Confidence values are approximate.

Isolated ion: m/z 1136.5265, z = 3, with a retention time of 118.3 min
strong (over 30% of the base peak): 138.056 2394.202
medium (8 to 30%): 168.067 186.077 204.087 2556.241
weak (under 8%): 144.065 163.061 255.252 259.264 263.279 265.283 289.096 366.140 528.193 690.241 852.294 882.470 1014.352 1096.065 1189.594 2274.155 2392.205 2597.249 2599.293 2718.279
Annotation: no ion series assigned
Peptide: unidentified
Measured neutral mass: 3406.558 Da

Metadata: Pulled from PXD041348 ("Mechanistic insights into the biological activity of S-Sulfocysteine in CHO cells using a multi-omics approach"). The analysed material came from Cricetulus griseus. The sample: run type: fraction series; strain: CHO-K1 GS; material: cells; extract: tryptic peptides, high pH reversed-phase fraction; fraction: fraction 2. Cleavage enzyme: trypsin. Source instrument: timsTOF Pro.